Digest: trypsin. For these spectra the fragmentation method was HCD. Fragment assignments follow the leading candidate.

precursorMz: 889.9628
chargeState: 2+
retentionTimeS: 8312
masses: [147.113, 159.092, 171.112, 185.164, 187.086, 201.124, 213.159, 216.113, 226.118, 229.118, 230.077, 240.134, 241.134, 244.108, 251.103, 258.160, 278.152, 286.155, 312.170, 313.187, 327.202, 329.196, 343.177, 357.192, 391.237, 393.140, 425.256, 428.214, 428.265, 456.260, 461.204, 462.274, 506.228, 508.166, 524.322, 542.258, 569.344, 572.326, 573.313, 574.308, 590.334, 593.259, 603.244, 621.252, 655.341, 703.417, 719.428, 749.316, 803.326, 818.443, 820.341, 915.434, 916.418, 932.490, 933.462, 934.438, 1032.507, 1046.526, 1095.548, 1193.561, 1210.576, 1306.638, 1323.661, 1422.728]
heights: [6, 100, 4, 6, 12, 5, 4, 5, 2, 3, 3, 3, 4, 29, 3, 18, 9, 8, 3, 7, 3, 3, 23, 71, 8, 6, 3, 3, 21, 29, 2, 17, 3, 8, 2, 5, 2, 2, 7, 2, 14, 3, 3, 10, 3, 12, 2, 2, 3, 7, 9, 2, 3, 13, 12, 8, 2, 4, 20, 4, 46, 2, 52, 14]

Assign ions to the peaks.
147.113 -> y1 +K; 278.152 -> y2 +M; 391.237 -> y3 +L; 462.274 -> y4 +A; 590.334 -> y5 +Q; 703.417 -> y6 +I; 818.443 -> y7 +D; 932.490 -> y8 +N; 1095.548 -> y9 +Y; 1210.576 -> y10 +D; 1323.661 -> y11 +I; 1422.728 -> y12 +V; 171.112 -> b2 +IG; 357.192 -> b3 +W; 456.260 -> b4 +V; 569.344 -> b5 +I; 1193.561 -> y10-NH3; 1306.638 -> y11-NH3; 329.196 -> a3; 428.265 -> a4; 185.164 -> int. VI-CO; 201.124 -> int. ID-CO; 213.159 -> int. VI; 216.113 -> int. GW-CO; 229.118 -> int. ID; 230.077 -> int. ND; 244.108 -> int. GW; 258.160 -> int. WV-CO; 286.155 -> int. WV; 313.187 -> int. IQA; 343.177 -> int. GWV; 393.140 -> int. DYN; 428.214 -> int. DIQA; 508.166 -> int. DYND; 159.092 -> imm(W)

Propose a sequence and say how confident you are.
IGWVIDYNDIQALMK (99%)

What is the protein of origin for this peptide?
6-carboxy-5,6,7,8-tetrahydropterin synthase (B9G79_09770, A0A1Z3N8P1, Bdellovibrio bacteriovorus), residues 48 to 62.

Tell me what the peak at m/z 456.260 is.
m/z 456.260 is identified as b4, representing the first 4 residues (IGWV), charge 1+.